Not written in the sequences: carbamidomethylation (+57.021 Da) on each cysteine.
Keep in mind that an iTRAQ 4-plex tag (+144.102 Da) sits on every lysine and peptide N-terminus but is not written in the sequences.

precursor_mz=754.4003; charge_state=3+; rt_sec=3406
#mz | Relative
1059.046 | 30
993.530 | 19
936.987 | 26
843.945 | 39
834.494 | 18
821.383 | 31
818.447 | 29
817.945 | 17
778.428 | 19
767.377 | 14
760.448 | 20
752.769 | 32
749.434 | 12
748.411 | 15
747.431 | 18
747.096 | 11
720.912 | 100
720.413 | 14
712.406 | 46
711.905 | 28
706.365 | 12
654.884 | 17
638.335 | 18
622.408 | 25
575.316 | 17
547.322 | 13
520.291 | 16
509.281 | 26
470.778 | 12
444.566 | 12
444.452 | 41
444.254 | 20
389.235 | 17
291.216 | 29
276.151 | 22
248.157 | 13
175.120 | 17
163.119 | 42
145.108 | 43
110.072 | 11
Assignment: MLWMDKEKEESMK (confidence 0.99)
Modifications: only the fixed ones | Monoisotopic mass: 2260.1753 Da | Precursor error: +1.7 ppm | Matched intensity: 53% | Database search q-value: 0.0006 | Order not shown by the fragments: K6-E7, E10-M12
Annotation: [(145.108, "whole tag"), (248.157, "a1"), (276.151, "b1"), (291.216, "y1"), (389.235, "b2"), (520.291, "y6 2+"), (547.322, "a3"), (575.316, "b3"), (638.335, "y4"), (711.905, "y8-H2O 2+"), (712.406, "y8-H2O 2+ iso1"), (720.912, "y8 2+"), (767.377, "y5"), (778.428, "y9 2+"), (821.383, "b5"), (843.945, "y10 2+"), (936.987, "y11 2+"), (993.530, "y12 2+")]

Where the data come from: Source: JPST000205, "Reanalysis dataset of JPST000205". Sample: Homo sapiens. iTRAQ 4-plex labelled peptides from HCT116 clones, SCX fractionation, reversed-phase LC-MS/MS on LTQ Orbitrap Velos with HCD (and CID) fragmentation. Digested with trypsin. Acquired on LTQ Orbitrap Velos.